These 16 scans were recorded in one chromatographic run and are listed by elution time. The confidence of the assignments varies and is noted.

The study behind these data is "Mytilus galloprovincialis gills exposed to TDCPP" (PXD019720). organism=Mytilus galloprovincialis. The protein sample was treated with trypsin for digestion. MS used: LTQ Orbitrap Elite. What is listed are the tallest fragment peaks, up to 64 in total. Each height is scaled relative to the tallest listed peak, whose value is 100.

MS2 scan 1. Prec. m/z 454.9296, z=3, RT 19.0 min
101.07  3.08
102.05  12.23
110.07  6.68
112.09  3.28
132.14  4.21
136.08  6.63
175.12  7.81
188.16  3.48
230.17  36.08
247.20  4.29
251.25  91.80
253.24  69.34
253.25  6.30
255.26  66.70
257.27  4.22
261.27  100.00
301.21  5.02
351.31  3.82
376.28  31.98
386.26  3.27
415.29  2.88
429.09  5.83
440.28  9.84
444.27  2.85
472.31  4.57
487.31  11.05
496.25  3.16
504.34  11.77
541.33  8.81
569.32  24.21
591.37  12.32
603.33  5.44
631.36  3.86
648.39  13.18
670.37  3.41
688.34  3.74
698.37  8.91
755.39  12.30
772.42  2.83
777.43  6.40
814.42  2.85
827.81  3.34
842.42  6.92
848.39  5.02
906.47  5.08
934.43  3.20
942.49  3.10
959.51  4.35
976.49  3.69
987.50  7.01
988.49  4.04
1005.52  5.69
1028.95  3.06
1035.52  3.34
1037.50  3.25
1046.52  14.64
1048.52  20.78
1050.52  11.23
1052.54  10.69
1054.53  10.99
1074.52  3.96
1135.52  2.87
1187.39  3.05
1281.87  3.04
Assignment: [TMT6plex]-AREEGSQK[TMT6plex]
Confidence: 99%
Not ruled out: n/a
Chemical formula: C51[13C]8H101N15[15N]2O19
Mass error: +0.1 ppm
Neutral mass: 1361.767 Da
Matched peaks: y1 (376.28) | y2 (504.34) | y3 (591.37) | y4 (648.39) | y5 (777.43) | y6 (906.47) | b1 (301.21) | b5 (772.42) | b7 (987.50) | y2-NH3 (487.31) | y4-NH3 (631.36) | b2-NH3 (440.28) | b3-NH3 (569.32) | b4-NH3 (698.37) | b5-NH3 (755.39) | b6-NH3 (842.42) | a7 (959.51) | immonium Q (101.07) | immonium E (102.05) | immonium R-NH3 (112.09) | tag ion (230.17)

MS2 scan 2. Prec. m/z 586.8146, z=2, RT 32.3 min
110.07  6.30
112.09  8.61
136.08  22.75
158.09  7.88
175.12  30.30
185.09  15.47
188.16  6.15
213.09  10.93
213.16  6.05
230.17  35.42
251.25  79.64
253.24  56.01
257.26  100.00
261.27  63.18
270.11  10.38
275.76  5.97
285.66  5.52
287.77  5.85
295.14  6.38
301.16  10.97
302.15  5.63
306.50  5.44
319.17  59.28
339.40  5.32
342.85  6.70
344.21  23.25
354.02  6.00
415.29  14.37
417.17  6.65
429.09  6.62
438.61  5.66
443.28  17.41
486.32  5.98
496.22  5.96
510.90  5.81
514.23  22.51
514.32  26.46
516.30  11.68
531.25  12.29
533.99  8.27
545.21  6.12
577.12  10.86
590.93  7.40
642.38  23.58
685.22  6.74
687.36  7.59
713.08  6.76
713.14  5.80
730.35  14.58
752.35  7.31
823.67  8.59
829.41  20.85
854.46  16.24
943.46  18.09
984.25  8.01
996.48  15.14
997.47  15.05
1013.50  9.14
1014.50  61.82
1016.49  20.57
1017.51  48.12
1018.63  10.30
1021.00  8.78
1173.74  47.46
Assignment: [TMT6plex]-NVAQPDGSR
Confidence: 90%
Not ruled out: n/a
Chemical formula: C45[13C]4H82N15[15N]O17
Mass error: -0.2 ppm
Neutral mass: 1171.615 Da
Matched peaks: y1 (175.12) | y3 (319.17) | y5 (531.25) | y7 (730.35) | y8 (829.41) | b1 (344.21) | b2 (443.28) | b3 (514.32) | b4 (642.38) | b6 (854.46) | y1-NH3 (158.09) | y3-H2O (301.16) | y3-NH3 (302.15) | y4-NH3 (417.17) | y5-NH3 (514.23) | a2 (415.29) | a3 (486.32) | internal PDG (270.11) | immonium R-NH3 (112.09) | tag ion (230.17)

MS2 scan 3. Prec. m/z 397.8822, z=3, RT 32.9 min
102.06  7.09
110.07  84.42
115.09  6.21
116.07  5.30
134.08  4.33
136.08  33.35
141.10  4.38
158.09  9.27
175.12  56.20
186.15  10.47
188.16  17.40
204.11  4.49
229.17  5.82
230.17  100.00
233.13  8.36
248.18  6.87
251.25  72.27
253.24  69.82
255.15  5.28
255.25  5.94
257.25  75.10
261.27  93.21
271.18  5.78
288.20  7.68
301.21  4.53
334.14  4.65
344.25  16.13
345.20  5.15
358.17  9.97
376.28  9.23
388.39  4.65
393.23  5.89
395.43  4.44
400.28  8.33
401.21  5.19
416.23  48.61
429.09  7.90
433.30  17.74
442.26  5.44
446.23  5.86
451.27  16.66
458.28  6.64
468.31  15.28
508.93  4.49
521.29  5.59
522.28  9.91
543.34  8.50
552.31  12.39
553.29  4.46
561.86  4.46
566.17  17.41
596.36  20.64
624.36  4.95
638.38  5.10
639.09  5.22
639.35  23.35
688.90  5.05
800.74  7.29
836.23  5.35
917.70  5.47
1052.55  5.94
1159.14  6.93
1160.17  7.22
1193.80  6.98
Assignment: [TMT6plex]-ADHSTYIR
Confidence: 99%
Not ruled out: n/a
Chemical formula: C49[13C]4H83N14[15N]O16
Mass error: +0.1 ppm
Neutral mass: 1190.625 Da
Matched peaks: y1 (175.12) | y2 (288.20) | y3 (451.27) | y4 (552.31) | y5 (639.35) | b1 (301.21) | b2 (416.23) | b3 (553.29) | y1-NH3 (158.09) | y2-NH3 (271.18) | immonium H (110.07) | immonium Y (136.08) | tag ion (230.17)

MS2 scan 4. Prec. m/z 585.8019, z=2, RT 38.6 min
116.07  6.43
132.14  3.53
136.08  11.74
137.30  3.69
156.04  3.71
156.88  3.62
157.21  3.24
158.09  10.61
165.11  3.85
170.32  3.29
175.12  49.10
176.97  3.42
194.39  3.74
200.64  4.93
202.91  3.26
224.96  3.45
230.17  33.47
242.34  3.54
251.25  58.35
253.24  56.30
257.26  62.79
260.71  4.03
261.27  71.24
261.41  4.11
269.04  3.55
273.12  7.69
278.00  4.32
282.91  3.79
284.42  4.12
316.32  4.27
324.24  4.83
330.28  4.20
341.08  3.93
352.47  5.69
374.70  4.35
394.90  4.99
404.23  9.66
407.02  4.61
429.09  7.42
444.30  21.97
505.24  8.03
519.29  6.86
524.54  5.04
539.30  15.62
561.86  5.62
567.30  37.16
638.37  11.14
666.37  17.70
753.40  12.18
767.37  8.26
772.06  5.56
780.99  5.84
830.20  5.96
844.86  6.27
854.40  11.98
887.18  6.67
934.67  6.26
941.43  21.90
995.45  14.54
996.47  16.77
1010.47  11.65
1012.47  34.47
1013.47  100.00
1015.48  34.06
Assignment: [TMT6plex]-SSYVSQDR
Confidence: 85%
Not ruled out: anything else (prob. 15%)
Chemical formula: C46[13C]4H80N13[15N]O18
Mass error: +1.1 ppm
Neutral mass: 1169.589 Da
Matched peaks: y1 (175.12) | y4 (505.24) | y6 (767.37) | y7 (854.40) | b2 (404.23) | b3 (567.30) | b4 (666.37) | b5 (753.40) | b7 (996.47) | y1-NH3 (158.09) | y2-NH3 (273.12) | a3 (539.30) | a4 (638.37) | immonium Y (136.08) | tag ion (230.17)

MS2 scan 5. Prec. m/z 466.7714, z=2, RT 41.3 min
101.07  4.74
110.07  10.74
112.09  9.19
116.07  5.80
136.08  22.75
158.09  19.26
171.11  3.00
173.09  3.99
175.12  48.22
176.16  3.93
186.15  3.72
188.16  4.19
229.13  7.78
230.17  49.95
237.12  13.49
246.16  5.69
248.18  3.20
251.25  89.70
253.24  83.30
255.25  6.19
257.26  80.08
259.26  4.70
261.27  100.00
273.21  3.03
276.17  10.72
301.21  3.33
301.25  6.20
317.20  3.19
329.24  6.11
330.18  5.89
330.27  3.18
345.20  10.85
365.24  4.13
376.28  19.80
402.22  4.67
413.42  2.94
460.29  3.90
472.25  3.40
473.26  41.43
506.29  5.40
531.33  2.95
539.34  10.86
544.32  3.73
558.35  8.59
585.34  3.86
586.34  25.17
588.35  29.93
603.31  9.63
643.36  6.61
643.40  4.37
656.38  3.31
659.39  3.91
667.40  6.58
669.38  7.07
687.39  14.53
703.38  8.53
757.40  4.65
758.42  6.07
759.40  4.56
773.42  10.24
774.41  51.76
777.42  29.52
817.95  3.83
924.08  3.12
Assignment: [TMT6plex]-DGALTAR
Confidence: 90%
Not ruled out: n/a
Chemical formula: C36[13C]4H70N11[15N]O13
Mass error: -0.8 ppm
Neutral mass: 931.528 Da
Matched peaks: y1 (175.12) | y2 (246.16) | y4 (460.29) | y5 (531.33) | y6 (588.35) | b1 (345.20) | b2 (402.22) | b3 (473.26) | b4 (586.34) | b5 (687.39) | b6 (758.42) | y1-NH3 (158.09) | y2-NH3 (229.13) | y3-NH3 (330.18) | b5-H2O (669.38) | a1 (317.20) | a4 (558.35) | a5 (659.39) | immonium R-NH3 (112.09) | tag ion (230.17)

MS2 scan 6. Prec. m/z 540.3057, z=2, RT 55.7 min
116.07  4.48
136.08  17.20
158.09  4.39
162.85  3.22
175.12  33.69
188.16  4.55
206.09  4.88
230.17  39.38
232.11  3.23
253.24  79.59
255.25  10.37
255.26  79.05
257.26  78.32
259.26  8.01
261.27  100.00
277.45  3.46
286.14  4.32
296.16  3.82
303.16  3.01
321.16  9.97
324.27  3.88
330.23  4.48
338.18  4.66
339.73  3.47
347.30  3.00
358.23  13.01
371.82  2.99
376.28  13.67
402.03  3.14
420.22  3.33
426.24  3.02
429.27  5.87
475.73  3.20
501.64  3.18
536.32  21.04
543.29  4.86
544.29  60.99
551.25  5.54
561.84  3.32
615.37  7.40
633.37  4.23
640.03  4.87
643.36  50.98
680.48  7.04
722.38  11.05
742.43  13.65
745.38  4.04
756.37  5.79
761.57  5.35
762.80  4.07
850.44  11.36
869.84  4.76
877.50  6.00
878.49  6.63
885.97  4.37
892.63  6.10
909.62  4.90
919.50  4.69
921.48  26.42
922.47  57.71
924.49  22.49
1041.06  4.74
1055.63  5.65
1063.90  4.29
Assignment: [TMT6plex]-QADVVYR
Confidence: 90%
Not ruled out: n/a
Chemical formula: C45[13C]4H79N12[15N]O14
Mass error: -0.5 ppm
Neutral mass: 1078.597 Da
Matched peaks: y1 (175.12) | y2 (338.18) | y4 (536.32) | y6 (722.38) | b1 (358.23) | b2 (429.27) | b3 (544.29) | b4 (643.36) | b5 (742.43) | y1-NH3 (158.09) | y2-NH3 (321.16) | y3-NH3 (420.22) | a1 (330.23) | a4 (615.37) | internal ADV (286.14) | immonium Y (136.08) | tag ion (230.17)

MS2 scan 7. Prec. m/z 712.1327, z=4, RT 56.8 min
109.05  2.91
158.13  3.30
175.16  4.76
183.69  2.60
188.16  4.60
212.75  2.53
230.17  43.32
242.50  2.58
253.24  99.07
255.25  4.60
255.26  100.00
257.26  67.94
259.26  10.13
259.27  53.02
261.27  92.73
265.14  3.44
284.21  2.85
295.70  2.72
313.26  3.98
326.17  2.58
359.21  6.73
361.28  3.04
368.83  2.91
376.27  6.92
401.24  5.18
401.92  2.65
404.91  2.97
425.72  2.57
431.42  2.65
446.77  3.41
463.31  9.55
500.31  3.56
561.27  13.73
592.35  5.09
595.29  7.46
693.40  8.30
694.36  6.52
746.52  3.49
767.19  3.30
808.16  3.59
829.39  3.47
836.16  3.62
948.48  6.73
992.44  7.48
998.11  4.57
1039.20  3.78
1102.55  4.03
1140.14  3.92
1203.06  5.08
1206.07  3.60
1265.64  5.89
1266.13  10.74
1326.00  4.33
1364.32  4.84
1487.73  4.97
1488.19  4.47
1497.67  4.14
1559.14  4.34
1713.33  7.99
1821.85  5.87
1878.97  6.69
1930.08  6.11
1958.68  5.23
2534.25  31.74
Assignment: [TMT6plex]-ESDSNTESK[TMT6plex]EETK[TMT6plex]TESK[TMT6plex]
Confidence: 90%
Not ruled out: n/a
Chemical formula: C107[13C]16H205N25[15N]4O46
Mass error: +0.2 ppm
Neutral mass: 2844.502 Da
Matched peaks: y1 (376.27) | y2 (463.31) | y3 (592.35) | y4 (693.40) | b1 (359.21) | b3 (561.27) | b7 (992.44) | tag ion (230.17)

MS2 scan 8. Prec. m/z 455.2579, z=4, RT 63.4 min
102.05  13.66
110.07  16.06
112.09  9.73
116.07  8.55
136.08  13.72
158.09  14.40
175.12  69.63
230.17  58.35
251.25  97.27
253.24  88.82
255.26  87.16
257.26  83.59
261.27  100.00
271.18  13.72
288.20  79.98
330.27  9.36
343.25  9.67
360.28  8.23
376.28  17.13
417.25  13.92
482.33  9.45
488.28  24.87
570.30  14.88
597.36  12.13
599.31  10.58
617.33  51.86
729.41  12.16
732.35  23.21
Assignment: [TMT6plex]-LRDDK[TMT6plex]DEAEIR
Confidence: 99%
Not ruled out: n/a
Chemical formula: C71[13C]8H134N20[15N]2O26
Mass error: -1.3 ppm
Neutral mass: 1817.002 Da
Matched peaks: y1 (175.12) | y2 (288.20) | y3 (417.25) | y4 (488.28) | y5 (617.33) | y6 (732.35) | b1 (343.25) | b4 (729.41) | y1-NH3 (158.09) | y2-NH3 (271.18) | y5-H2O (599.31) | b2-NH3 (482.33) | b3-NH3 (597.36) | immonium E (102.05) | immonium R-NH3 (112.09) | tag ion (230.17)

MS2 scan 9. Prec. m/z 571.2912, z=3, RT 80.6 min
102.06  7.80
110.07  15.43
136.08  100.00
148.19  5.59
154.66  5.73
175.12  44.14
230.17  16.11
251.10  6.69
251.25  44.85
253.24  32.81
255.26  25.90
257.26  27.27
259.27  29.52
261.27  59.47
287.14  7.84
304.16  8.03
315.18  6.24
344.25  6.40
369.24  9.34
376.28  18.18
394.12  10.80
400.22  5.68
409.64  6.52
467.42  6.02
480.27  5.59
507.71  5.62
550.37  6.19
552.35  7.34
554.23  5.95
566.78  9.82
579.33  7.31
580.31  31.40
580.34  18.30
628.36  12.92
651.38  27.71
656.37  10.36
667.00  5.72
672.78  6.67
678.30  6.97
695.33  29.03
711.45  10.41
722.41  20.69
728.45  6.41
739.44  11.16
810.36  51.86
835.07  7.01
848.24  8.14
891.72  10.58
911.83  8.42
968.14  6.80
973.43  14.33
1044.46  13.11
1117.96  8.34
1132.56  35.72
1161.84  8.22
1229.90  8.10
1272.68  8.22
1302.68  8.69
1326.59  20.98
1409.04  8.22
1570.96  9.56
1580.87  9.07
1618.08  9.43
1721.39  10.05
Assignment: [TMT6plex]-RPGGAAYDDYLER
Confidence: 99%
Not ruled out: n/a
Chemical formula: C72[13C]4H115N20[15N]O24
Mass error: -0.6 ppm
Neutral mass: 1710.852 Da
Matched peaks: y1 (175.12) | y2 (304.16) | y4 (580.31) | y5 (695.33) | y6 (810.36) | y7 (973.43) | y8 (1044.46) | y12 (1326.59) | b6 (739.44) | b9 (1132.56) | b9^2+ (566.78) | y2-NH3 (287.14) | y3-NH3 (400.22) | y5-NH3 (678.30) | b4-NH3 (580.34) | b5-NH3 (651.38) | b6-NH3 (722.41) | a6 (711.45) | internal YDD (394.12) | immonium E (102.06) | immonium Y (136.08) | tag ion (230.17)

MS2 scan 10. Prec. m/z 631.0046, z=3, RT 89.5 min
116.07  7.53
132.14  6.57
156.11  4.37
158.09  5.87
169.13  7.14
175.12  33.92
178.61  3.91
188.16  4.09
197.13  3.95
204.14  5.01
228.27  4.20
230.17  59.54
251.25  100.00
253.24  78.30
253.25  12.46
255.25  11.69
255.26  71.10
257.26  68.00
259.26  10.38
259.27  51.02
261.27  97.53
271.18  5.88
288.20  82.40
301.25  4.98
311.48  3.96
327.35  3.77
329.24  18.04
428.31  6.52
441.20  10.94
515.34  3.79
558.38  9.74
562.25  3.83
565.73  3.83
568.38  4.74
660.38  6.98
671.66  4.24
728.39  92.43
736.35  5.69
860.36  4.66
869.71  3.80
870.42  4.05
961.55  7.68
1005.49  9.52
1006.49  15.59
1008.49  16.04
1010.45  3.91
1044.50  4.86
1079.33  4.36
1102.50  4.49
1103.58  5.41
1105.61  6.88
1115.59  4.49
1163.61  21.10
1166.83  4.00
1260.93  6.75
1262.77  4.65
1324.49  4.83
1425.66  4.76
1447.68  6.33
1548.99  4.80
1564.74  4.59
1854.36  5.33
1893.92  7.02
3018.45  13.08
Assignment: [TMT6plex]-K[TMT6plex]MENSDPVEDLR
Confidence: 80%
Not ruled out: anything else (prob. 20%)
Neutral mass: 1889.992 Da
Matched peaks: y1 (175.12) | y2 (288.20) | y6 (728.39) | y9 (1044.50) | b4 (961.55) | b6 (1163.61) | y1-NH3 (158.09) | y2-NH3 (271.18) | internal DPVE (441.20) | tag ion (230.17)

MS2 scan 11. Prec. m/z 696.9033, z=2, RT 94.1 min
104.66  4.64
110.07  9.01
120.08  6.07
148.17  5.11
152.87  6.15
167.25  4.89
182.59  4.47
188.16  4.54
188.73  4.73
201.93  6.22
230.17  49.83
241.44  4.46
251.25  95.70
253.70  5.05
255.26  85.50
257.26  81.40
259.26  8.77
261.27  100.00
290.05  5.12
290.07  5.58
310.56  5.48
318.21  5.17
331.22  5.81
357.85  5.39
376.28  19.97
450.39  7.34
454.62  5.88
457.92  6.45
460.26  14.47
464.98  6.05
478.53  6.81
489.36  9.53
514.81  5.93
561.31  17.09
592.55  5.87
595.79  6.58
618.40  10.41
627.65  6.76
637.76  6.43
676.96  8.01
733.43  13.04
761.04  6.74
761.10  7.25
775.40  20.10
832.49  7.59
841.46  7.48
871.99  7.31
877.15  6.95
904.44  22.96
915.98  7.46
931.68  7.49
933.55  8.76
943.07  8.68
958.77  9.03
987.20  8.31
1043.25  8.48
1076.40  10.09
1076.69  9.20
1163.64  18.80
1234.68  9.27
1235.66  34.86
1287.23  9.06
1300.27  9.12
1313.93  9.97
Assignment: [TMT6plex]-TETVDELK[TMT6plex]
Confidence: 98%
Not ruled out: n/a
Chemical formula: C55[13C]8H107N11[15N]2O21
Mass error: +0.5 ppm
Neutral mass: 1391.792 Da
Matched peaks: y1 (376.28) | y2 (489.36) | y3 (618.40) | y4 (733.43) | y5 (832.49) | y6 (933.55) | b1 (331.22) | b2 (460.26) | b3 (561.31) | b5 (775.40) | b6 (904.44) | tag ion (230.17)

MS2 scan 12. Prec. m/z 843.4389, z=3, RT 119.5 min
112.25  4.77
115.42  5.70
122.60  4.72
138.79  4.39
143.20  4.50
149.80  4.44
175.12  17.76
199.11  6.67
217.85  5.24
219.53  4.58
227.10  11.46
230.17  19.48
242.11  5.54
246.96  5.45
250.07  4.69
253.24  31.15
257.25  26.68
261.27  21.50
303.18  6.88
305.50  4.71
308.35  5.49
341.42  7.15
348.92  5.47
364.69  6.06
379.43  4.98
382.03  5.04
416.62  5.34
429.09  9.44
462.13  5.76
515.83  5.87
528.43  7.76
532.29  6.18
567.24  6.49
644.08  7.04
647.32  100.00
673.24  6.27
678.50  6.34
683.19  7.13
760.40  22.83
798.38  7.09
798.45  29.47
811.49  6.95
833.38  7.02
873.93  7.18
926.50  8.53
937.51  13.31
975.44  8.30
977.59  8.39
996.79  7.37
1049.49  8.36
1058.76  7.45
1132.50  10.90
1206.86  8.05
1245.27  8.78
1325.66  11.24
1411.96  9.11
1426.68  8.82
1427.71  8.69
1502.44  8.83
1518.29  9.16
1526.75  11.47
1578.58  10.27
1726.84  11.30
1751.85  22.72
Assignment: [TMT6plex]-SSQDIPEVTDC[Carbamidomethyl]IRPVEAVQR
Confidence: 90%
Not ruled out: n/a
Chemical formula: C103[13C]4H179N30[15N]O37S
Mass error: +1.8 ppm
Neutral mass: 2527.295 Da
Matched peaks: y1 (175.12) | y2 (303.18) | y7 (798.45) | b3 (532.29) | b4 (647.32) | b5 (760.40) | y8-NH3 (937.51) | y11-NH3 (1325.66) | tag ion (230.17)

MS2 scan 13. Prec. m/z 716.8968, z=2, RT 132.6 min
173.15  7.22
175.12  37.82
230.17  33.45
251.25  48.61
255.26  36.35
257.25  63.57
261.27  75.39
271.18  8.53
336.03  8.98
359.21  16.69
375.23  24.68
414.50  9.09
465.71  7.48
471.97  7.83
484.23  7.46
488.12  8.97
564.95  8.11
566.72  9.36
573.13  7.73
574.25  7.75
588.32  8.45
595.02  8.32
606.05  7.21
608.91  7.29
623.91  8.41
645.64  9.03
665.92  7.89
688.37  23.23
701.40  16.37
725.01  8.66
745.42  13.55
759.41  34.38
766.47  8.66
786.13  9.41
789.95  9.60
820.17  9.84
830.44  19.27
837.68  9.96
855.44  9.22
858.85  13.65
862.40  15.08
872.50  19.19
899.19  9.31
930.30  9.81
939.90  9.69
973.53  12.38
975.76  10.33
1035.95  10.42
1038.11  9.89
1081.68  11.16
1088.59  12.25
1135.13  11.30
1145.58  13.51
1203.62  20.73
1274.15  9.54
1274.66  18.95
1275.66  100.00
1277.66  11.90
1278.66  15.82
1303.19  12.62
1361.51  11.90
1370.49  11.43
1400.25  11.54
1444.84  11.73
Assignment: [TMT6plex]-ETIDAIVEASR
Confidence: 80%
Not ruled out: anything else (prob. 20%)
Neutral mass: 1431.779 Da
Matched peaks: y1 (175.12) | y7 (745.42) | y9 (973.53) | b1 (359.21) | b4 (688.37) | b5 (759.41) | b6 (872.50) | tag ion (230.17)

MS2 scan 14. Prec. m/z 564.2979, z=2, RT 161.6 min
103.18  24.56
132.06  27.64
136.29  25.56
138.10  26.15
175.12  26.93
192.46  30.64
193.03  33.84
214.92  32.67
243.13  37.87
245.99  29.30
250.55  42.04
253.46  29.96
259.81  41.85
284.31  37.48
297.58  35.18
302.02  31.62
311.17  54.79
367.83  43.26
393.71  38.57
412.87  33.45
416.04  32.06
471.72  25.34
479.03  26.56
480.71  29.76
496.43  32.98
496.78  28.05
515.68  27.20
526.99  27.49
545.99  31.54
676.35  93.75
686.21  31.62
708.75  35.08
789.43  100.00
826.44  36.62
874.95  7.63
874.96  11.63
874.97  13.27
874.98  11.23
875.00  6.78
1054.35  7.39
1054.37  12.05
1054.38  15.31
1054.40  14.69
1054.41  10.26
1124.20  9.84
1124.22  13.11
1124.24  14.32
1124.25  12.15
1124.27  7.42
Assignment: no confident match
Neutral mass: 1126.581 Da

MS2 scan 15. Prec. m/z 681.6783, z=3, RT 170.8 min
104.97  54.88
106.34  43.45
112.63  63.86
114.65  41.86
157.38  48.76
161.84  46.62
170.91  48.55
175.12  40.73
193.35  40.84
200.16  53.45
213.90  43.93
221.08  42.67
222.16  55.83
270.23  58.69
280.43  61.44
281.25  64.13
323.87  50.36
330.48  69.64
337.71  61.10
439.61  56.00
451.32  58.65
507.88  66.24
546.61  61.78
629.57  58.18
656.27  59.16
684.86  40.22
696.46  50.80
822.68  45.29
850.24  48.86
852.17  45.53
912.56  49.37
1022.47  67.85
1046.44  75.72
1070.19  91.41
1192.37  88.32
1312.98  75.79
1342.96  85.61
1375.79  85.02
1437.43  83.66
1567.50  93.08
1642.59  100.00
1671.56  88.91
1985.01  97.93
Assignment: not identified
Neutral mass: 2042.013 Da

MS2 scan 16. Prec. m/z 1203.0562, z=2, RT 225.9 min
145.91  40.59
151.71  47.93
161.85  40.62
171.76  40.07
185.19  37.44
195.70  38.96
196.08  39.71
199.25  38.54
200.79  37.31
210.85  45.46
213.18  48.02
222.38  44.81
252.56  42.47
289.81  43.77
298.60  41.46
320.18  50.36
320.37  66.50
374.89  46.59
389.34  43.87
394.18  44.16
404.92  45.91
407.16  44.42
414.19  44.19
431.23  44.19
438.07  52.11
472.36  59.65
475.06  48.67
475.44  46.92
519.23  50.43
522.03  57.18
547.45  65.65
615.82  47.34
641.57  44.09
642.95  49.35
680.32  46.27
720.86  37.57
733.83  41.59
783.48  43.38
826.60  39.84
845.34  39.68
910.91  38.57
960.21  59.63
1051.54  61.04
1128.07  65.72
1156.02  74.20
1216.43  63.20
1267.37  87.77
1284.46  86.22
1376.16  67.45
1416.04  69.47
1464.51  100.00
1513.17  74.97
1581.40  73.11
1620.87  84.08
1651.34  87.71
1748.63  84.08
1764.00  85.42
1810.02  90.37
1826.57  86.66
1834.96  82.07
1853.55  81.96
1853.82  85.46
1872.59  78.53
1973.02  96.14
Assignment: none found
Neutral mass: 2404.098 Da